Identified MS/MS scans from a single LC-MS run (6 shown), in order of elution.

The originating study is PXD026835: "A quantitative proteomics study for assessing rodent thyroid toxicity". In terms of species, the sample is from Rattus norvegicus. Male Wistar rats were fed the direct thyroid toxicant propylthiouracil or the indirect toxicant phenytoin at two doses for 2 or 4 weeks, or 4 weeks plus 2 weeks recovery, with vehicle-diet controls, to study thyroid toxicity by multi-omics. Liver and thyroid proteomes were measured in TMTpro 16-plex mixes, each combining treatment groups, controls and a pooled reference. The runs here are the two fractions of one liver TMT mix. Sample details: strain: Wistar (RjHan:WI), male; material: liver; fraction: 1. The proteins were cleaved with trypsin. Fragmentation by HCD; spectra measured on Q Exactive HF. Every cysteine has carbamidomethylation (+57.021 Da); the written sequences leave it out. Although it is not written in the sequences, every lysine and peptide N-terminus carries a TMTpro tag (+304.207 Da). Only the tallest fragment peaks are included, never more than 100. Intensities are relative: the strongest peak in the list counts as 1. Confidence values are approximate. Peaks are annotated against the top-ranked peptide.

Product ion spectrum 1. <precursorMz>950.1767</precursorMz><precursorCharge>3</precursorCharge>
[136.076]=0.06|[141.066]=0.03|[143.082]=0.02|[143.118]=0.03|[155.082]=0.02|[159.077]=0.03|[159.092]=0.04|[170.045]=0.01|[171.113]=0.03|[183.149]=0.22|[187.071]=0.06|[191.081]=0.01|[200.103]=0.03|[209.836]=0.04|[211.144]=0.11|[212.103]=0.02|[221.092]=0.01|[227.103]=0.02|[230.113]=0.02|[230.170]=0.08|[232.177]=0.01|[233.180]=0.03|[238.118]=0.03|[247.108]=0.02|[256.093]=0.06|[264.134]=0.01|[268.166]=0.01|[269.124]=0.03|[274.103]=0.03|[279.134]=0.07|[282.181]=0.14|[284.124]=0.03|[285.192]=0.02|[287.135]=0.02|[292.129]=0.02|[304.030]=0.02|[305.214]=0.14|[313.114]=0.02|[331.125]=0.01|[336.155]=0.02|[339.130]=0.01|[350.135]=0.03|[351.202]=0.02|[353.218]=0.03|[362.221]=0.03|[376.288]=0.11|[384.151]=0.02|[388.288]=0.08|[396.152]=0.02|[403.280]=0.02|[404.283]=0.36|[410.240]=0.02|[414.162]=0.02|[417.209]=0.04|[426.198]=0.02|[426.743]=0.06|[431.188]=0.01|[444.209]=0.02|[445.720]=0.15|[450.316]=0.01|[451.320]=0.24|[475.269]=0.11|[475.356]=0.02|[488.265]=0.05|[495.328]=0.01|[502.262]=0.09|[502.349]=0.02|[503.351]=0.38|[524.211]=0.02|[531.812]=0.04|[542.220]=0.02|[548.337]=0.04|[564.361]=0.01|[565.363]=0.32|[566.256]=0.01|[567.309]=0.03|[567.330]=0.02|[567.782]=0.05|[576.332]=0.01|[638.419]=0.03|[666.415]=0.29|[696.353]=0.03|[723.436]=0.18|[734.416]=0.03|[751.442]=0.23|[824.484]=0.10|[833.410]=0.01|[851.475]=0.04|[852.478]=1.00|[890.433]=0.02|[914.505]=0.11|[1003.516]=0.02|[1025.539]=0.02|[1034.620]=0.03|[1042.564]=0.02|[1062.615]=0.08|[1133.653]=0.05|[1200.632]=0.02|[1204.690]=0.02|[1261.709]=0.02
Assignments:
* 451.320 = y1
* 565.363 = y2
* 751.442 = y3
* 914.505 = y4
* 1042.564 = y5
* 1200.632 = y7
* 404.283 = b1
* 503.351 = b2
* 666.415 = b3
* 723.436 = b4
* 852.478 = b5
* 1062.615 = b7
* 1133.653 = b8
* 1204.690 = b9
* 1261.709 = b10
* 548.337 = y2-NH3
* 734.416 = y3-NH3
* 1025.539 = y5-NH3
* 376.288 = a1
* 475.356 = a2
* 638.419 = a3
* 824.484 = a5
* 1034.620 = a7
* 141.066 = GT-H2O internal
* 143.082 = AA internal
* 143.118 = GL-CO internal
* 159.077 = GT internal
* 171.113 = GL internal
* 183.149 = PI-CO internal
* 187.071 = GE internal
* 200.103 = AAG internal
* 211.144 = PI internal
* 212.103 = TQ-H2O internal
* 221.092 = YG internal
* 227.103 = EP internal
* 230.113 = TQ internal
* 256.093 = GTD-H2O internal
* 264.134 = QY-CO internal
* 269.124 = GTQ-H2O internal
* 274.103 = GTD internal
* 282.181 = PIA internal
* 284.124 = GEP internal
* 287.135 = GTQ internal
* 292.129 = QY internal
* 331.125 = GTDG internal
* 350.135 = YGE internal
* 353.218 = PIAA internal
* 410.240 = PIAAG internal
* 136.076 = imm(Y)
* 159.092 = imm(W)
* 305.214 = whole tag
Best hit: VVYGEPIAAGLGTDGTQYWNK with an M+1 precursor
ID confidence: 99%
Formula: C118[13C]14H201N27[15N]4O38; Organism: Rattus norvegicus; Observed mass: 2847.508 Da (M+1 peak)

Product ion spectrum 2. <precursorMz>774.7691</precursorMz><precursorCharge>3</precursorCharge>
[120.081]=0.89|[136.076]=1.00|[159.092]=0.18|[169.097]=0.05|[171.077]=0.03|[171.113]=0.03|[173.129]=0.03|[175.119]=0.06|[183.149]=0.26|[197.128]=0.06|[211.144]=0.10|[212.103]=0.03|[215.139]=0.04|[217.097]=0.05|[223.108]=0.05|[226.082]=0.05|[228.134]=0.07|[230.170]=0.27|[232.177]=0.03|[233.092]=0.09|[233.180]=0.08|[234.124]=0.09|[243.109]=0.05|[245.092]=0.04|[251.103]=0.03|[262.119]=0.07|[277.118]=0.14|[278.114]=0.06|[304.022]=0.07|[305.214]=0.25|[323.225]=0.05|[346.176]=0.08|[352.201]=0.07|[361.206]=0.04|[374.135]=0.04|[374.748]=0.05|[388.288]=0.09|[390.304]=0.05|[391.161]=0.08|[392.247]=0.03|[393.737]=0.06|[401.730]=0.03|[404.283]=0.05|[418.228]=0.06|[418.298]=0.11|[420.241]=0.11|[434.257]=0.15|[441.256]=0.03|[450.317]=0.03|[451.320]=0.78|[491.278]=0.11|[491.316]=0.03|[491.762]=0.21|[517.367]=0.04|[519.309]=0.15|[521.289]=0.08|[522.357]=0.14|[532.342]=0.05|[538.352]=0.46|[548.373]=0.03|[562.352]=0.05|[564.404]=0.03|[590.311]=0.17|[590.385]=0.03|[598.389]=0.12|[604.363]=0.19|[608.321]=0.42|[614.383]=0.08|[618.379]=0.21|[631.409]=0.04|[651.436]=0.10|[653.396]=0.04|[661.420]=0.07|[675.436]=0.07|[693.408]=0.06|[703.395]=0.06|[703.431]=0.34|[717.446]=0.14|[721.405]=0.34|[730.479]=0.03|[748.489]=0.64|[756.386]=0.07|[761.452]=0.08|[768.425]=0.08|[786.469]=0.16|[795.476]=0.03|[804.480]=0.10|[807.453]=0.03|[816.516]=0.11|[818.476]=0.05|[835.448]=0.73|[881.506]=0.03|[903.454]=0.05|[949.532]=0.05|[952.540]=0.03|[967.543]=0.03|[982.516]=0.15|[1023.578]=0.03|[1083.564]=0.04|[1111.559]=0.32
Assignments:
* 451.320 = y1
* 538.352 = y2
* 651.436 = y3
* 748.489 = y4
* 374.748 = y4^2
* 434.257 = b1
* 521.289 = b2
* 608.321 = b3
* 721.405 = b4
* 835.448 = b5
* 982.516 = b6
* 1111.559 = b7
* 730.479 = y4-H2O
* 590.311 = b3-H2O
* 703.395 = b4-H2O
* 693.408 = a4
* 807.453 = a5
* 1083.564 = a7
* 768.425 = p-H2O^3
* 183.149 = PL-CO internal
* 197.128 = VP internal
* 211.144 = PL internal
* 223.108 = YS-CO internal
* 228.134 = IN internal
* 233.092 = YS-H2O internal
* 234.124 = NF-CO internal
* 251.103 = YS internal
* 262.119 = NF internal
* 277.118 = FE internal
* 391.161 = NFE internal
* 120.081 = imm(F)
* 136.076 = imm(Y)
* 305.214 = whole tag
Best hit: ESSINFEIYSVPLSK with an M+1 precursor
ID confidence: 99%
Formula: C94[13C]14H171N19[15N]4O32; Organism: Rattus norvegicus; Observed mass: 2321.285 Da (M+1 peak)

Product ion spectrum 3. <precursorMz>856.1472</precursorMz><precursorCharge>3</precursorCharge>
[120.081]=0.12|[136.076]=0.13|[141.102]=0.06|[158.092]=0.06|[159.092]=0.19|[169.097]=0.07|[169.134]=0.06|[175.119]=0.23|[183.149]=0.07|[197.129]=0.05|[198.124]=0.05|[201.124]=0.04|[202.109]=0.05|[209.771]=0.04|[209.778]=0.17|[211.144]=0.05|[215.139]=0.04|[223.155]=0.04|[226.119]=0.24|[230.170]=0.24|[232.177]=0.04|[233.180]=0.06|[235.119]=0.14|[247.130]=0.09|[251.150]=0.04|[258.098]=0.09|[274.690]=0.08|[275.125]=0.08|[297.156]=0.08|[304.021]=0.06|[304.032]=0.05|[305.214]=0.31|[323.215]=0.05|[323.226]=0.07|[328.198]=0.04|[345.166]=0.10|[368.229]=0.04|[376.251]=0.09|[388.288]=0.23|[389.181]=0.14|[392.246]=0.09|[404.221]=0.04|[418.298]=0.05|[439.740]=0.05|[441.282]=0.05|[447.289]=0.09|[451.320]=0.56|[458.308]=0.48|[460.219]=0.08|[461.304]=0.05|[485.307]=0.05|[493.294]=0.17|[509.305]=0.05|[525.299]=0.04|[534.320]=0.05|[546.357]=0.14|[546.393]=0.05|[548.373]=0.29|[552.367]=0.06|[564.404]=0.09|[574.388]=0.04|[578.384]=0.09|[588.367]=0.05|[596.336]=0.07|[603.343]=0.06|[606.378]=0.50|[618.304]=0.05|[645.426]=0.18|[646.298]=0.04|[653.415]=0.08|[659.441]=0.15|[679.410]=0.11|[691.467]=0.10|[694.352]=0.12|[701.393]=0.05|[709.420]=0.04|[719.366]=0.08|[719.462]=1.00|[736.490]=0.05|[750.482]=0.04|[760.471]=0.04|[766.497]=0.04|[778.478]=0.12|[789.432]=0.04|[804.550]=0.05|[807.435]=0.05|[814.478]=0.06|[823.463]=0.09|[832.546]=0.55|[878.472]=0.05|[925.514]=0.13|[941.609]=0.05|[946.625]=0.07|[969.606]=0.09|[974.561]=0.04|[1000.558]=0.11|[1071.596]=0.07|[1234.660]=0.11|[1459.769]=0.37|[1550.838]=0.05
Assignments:
* 175.119 = y1
* 458.308 = y4
* 701.393 = y6
* 814.478 = y7
* 1000.558 = y8
* 1071.596 = y9
* 1234.660 = y10
* 1459.769 = y12
* 392.246 = b1
* 493.294 = b2
* 606.378 = b3
* 719.462 = b4
* 832.546 = b5
* 969.606 = b6
* 485.307 = b6^2
* 158.092 = y1-NH3
* 328.198 = y3-NH3
* 441.282 = y4-NH3
* 588.367 = b3-H2O
* 578.384 = a3
* 691.467 = a4
* 804.550 = a5
* 941.609 = a6
* 389.181 = PQY internal
* 460.219 = PQYA internal
* 646.298 = PQYAW internal
* 136.076 = imm(Y)
* 159.092 = imm(W)
* 305.214 = whole tag
Best hit: STLLIHHPQYAWLQDLGLR with an M+1 precursor
ID confidence: 99%
Formula: C113[13C]7H186N30[15N]2O30; Organism: Rattus norvegicus; Observed mass: 2565.420 Da (M+1 peak)

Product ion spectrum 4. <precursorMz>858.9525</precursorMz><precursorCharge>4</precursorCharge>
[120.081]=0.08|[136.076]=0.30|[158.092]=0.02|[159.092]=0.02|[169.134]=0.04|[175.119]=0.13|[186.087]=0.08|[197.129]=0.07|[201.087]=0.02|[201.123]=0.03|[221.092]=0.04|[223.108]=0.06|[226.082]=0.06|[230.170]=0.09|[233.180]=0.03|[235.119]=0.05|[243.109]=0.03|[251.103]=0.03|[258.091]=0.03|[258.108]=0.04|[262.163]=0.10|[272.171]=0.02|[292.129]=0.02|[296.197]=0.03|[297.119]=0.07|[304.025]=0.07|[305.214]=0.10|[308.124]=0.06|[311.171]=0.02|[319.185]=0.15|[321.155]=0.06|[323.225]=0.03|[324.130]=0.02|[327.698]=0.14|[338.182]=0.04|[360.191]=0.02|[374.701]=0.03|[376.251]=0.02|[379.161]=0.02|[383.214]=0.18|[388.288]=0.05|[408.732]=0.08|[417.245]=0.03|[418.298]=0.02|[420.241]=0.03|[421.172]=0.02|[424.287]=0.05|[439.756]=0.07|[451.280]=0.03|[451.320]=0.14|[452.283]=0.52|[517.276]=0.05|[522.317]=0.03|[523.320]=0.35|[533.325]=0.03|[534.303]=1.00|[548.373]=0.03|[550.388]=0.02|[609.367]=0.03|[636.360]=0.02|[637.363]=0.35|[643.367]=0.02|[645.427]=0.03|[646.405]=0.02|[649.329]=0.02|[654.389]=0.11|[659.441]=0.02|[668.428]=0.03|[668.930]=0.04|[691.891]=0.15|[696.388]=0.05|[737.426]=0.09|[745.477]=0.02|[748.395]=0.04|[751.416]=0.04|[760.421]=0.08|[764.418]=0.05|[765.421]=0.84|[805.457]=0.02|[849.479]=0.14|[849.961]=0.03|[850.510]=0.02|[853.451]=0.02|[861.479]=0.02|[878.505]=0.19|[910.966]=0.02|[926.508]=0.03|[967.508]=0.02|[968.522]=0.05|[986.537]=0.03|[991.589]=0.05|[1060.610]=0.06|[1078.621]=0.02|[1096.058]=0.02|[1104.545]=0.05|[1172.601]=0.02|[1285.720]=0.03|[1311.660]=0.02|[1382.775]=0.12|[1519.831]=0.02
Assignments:
* 175.119 = y1
* 338.182 = y2
* 534.303 = y4
* 649.329 = y5
* 1285.720 = y8
* 643.367 = y8^2
* 1382.775 = y9
* 691.891 = y9^2
* 1519.831 = y10
* 760.421 = y10^2
* 853.451 = y12^2
* 910.966 = y13^2
* 967.508 = y14^2
* 1096.058 = y17^2
* 452.283 = b1
* 523.320 = b2
* 637.363 = b3
* 765.421 = b4
* 878.505 = b5
* 991.589 = b6
* 1078.621 = b7
* 158.092 = y1-NH3
* 321.155 = y2-NH3
* 517.276 = y4-NH3
* 751.416 = y10-H2O^2
* 748.395 = b4-NH3
* 861.479 = b5-NH3
* 1060.610 = b7-H2O
* 424.287 = a1
* 609.367 = a3
* 737.426 = a4
* 850.510 = a5
* 169.134 = PV-CO internal
* 186.087 = AN internal
* 197.129 = PV internal
* 201.087 = AE internal
* 201.123 = LS internal
* 221.092 = YG internal
* 223.108 = SY-CO internal
* 235.119 = HP internal
* 243.109 = NQ internal
* 251.103 = SY internal
* 258.108 = GAE internal
* 292.129 = YGA internal
* 308.124 = SYG internal
* 324.130 = ADH internal
* 360.191 = PVY internal
* 379.161 = SYGA internal
* 421.172 = YGAE internal
* 849.479 = PGFKD internal
* 120.081 = imm(F)
* 136.076 = imm(Y)
* 305.214 = whole tag
Best hit: FANQILSYGAELDADHPGFKDPVYR with an M+1 precursor
ID confidence: 99%
Formula: C145[13C]14H237N35[15N]4O45; Organism: Rattus norvegicus; Observed mass: 3431.781 Da (M+1 peak)

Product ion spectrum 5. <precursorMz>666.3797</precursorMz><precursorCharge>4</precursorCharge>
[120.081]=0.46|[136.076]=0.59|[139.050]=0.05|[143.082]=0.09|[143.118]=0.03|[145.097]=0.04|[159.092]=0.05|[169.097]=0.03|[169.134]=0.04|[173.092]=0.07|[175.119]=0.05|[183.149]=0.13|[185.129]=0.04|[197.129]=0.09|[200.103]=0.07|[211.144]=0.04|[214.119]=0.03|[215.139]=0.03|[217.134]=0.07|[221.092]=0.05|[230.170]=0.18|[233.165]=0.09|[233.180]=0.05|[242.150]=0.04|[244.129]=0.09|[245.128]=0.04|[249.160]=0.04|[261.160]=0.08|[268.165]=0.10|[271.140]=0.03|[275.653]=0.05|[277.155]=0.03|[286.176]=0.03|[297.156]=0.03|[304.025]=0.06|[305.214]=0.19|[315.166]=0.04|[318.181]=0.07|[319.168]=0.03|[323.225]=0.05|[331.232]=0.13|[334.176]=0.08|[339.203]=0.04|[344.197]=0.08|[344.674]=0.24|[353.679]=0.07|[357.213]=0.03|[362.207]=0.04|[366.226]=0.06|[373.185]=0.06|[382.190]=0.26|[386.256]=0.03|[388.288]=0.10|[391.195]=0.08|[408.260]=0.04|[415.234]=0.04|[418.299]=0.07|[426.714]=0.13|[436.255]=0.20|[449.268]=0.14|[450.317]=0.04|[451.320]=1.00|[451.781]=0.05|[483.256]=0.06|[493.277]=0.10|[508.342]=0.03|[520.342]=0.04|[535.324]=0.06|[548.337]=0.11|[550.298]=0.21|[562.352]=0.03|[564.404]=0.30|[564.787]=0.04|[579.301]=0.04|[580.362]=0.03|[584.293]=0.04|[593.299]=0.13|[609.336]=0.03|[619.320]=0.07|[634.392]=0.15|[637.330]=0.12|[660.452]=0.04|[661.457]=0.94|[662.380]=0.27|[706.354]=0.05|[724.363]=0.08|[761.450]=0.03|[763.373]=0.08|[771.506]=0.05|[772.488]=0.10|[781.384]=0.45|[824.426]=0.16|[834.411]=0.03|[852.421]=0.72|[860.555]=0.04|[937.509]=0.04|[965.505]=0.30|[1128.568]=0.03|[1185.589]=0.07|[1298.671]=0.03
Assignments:
* 451.320 = y1
* 564.404 = y2
* 661.457 = y3
* 331.232 = y3^2
* 860.555 = y5
* 436.255 = b1
* 493.277 = b2
* 550.298 = b3
* 637.330 = b4
* 724.363 = b5
* 781.384 = b6
* 852.421 = b7
* 965.505 = b8
* 1128.568 = b9
* 1185.589 = b10
* 1298.671 = b11
* 771.506 = y4-H2O
* 772.488 = y4-NH3
* 619.320 = b4-H2O
* 706.354 = b5-H2O
* 763.373 = b6-H2O
* 834.411 = b7-H2O
* 408.260 = a1
* 609.336 = a4
* 824.426 = a7
* 937.509 = a8
* 143.082 = AA internal
* 145.097 = TA-CO internal
* 173.092 = TA internal
* 183.149 = PL-CO internal
* 185.129 = AL internal
* 197.129 = LT-H2O internal
* 200.103 = AQ internal
* 211.144 = PL internal
* 214.119 = AAA internal
* 215.139 = LT internal
* 221.092 = YG internal
* 233.165 = LF-CO internal
* 242.150 = GAL internal
* 244.129 = TAA internal
* 249.160 = LY-CO internal
* 261.160 = LF internal
* 268.165 = LTA-H2O internal
* 271.140 = AAQ internal
* 277.155 = LY internal
* 286.176 = LTA internal
* 297.156 = AQP internal
* 315.166 = TAAA internal
* 318.181 = GLF internal
* 334.176 = LYG internal
* 339.203 = QPL internal
* 344.197 = FLT-H2O internal
* 357.213 = LTAA internal
* 362.207 = FLT internal
* 120.081 = imm(F)
* 136.076 = imm(Y)
* 305.214 = whole tag
Best hit: MGGSSGALYGLFLTAAAQPLK with an M+1 precursor
ID confidence: 99%
Formula: C109[13C]14H199N25[15N]4O33S; Organism: Rattus norvegicus; Observed mass: 2661.490 Da (M+1 peak)

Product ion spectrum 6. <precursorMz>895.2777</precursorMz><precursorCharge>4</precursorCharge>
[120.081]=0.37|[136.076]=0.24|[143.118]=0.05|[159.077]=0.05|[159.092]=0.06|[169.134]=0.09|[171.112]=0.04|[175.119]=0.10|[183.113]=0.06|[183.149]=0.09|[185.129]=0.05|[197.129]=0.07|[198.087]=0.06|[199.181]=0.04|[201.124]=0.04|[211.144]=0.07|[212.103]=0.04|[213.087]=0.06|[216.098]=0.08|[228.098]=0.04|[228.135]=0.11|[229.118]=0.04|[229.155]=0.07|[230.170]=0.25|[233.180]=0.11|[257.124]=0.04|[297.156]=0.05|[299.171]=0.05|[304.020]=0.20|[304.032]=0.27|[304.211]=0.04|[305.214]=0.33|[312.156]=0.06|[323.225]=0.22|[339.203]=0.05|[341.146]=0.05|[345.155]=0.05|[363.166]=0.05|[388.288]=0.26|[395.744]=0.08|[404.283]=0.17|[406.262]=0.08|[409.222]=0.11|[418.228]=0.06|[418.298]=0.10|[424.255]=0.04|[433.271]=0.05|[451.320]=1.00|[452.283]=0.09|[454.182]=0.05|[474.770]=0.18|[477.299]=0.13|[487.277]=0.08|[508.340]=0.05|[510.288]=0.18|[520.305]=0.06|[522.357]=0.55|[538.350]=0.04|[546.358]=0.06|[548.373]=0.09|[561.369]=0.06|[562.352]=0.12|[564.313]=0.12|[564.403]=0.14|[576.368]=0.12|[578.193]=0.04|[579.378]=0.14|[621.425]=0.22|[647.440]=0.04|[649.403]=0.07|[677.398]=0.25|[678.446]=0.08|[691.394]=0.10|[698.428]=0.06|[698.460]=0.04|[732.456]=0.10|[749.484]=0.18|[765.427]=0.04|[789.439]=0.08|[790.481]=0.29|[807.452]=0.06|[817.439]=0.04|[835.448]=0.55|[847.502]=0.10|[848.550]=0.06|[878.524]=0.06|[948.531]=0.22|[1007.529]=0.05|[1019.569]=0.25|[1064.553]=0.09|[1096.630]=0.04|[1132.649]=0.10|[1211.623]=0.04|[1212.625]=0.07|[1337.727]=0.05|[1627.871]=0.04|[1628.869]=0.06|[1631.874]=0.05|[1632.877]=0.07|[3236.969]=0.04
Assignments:
* 451.320 = y1
* 579.378 = y2
* 678.446 = y3
* 749.484 = y4
* 878.524 = y5
* 1096.630 = y7
* 406.262 = b1
* 477.299 = b2
* 576.368 = b3
* 691.394 = b4
* 835.448 = b6
* 948.531 = b7
* 1019.569 = b8
* 1132.649 = b9
* 561.369 = y2-H2O
* 562.352 = y2-NH3
* 732.456 = y4-NH3
* 817.439 = b6-H2O
* 548.373 = a3
* 807.452 = a6
* 299.171 = AVQ internal
* 345.155 = TNF-H2O internal
* 363.166 = TNF internal
* 647.440 = TKL internal
* 120.081 = imm(F)
* 305.214 = whole tag
Best hit: TAVDSGIALLTNFQVTKLFAEAVQK with an M+1 precursor
ID confidence: 98%
Formula: C145[13C]21H273N33[15N]6O46; Organism: Rattus norvegicus; Observed mass: 3577.082 Da (M+1 peak)